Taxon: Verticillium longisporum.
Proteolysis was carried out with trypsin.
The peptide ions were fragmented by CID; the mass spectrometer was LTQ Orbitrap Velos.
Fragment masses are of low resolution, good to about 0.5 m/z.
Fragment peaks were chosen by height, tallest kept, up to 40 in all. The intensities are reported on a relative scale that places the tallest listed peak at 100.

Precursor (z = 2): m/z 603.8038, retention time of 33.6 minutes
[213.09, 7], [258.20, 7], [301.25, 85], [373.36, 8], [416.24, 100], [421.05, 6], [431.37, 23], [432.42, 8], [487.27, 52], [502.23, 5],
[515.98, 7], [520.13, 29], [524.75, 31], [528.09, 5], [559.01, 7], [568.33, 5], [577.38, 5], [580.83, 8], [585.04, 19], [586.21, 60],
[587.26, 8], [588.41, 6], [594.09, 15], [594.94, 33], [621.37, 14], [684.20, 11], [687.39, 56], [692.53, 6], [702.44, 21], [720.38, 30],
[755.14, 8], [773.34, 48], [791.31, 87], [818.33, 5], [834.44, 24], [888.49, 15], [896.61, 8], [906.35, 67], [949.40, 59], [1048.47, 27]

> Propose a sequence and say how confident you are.
SAVDFTVADPGK
Match confidence: confident, 99%

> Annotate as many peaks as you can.
mz,ion
301.25,y3
416.24,y4
487.27,y5
586.21,y6
687.39,y7
834.44,y8
949.40,y9
1048.47,y10
524.75,y10(2+)
258.20,b3
373.36,b4
520.13,b5
621.37,b6
720.38,b7
791.31,b8
906.35,b9
568.33,y6-H2O
515.98,y10-H2O(2+)
502.23,b5-H2O
702.44,b7-H2O
773.34,b8-H2O
888.49,b9-H2O
594.94,parent-H2O(2+)
587.26,y6+i

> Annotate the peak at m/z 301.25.
The peak at m/z 301.25 is y3: the last 3 residues (PGK), charge 1+.

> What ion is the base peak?
At m/z 416.24: y4, corresponding to the last 4 residues (DPGK), charge 1+.

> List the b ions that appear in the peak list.
b3, b4, b5, b6, b7, b8 and b9.